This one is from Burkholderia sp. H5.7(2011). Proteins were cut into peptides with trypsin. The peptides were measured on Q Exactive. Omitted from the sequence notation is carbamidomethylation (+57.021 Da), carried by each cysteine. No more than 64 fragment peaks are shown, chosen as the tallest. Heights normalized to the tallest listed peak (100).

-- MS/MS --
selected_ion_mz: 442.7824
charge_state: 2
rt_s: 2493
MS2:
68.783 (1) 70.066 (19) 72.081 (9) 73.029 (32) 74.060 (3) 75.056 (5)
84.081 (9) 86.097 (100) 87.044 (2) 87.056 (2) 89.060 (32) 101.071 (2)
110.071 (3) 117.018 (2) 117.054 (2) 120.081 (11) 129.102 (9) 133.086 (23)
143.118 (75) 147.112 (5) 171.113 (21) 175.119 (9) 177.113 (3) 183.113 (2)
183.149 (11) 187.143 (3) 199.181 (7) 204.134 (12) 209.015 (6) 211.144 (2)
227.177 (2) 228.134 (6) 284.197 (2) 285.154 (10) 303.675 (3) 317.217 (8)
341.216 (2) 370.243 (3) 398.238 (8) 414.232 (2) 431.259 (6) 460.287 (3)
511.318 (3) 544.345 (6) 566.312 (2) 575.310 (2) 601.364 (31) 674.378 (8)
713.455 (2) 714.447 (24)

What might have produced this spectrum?
- GILGLNIGK	0.99

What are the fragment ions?
84.081 (imm(K-NH3)) | 86.097 (imm(L/I)) | 87.056 (imm(N)) | 129.102 (y1-H2O) | 143.118 (a2) | 147.112 (y1) | 171.113 (b2) | 199.181 (IL-CO internal) | 204.134 (y2) | 227.177 (IL internal) | 228.134 (LN internal) | 284.197 (b3) | 285.154 (GLN internal) | 317.217 (y3) | 341.216 (b4) | 398.238 (LGLN internal) | 414.232 (y4-NH3) | 431.259 (y4) | 544.345 (y5) | 601.364 (y6) | 714.447 (y7)

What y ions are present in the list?
y1, y2, y3, y4, y5, y6 and y7.

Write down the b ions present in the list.
b2, b3 and b4.